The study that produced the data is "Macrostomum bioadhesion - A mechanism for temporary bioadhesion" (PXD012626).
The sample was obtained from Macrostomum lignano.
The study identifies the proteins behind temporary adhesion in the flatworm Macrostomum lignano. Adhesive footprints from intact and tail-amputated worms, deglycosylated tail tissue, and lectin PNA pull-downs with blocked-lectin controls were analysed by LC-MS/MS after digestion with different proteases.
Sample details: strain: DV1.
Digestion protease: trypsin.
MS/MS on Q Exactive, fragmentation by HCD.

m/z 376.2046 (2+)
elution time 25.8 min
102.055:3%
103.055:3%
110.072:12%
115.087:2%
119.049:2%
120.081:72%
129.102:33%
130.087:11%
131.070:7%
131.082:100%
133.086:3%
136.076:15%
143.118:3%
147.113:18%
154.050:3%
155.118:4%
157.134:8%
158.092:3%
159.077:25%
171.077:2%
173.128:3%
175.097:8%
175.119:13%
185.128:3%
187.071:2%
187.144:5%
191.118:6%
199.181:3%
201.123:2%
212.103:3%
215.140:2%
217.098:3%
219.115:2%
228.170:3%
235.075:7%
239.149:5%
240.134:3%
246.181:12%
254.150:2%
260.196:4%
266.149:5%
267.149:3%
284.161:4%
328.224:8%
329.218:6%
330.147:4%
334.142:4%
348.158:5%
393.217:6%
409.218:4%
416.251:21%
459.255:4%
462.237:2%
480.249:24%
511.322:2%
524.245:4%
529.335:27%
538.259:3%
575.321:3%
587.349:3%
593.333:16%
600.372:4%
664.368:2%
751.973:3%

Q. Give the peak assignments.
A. 147.113: y1, 246.181: y2, 393.217: y3, 480.249: y4, 593.333: y5, 664.368: y6, 159.077: b2, 129.102: y1-H2O, 130.087: y1-NH3, 228.170: y2-H2O, 329.218: y3-CH4SO, 416.251: y4-CH4SO, 462.237: y4-H2O, 529.335: y5-CH4SO, 575.321: y5-H2O, 600.372: y6-CH4SO, 254.150: b3-H2O, 131.082: a2, 330.147: LSM(ox)-H2O internal, 334.142: SM(ox)V internal, 348.158: LSM(ox) internal

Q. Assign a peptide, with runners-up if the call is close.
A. SALSM(ox)VK
Match probability: 99%

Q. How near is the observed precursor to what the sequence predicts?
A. Compared with the calculated m/z (376.2046), the error amounts to +0.1 ppm.

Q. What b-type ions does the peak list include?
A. b2.

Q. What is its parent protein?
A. VWFD domain-containing protein (A0A1I8H5S9), residues 1094 to 1100 (not unique: other genes encoding it, 3).

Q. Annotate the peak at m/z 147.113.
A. The signal at m/z 147.113 is annotated y1: the last residue (K), charge 1+.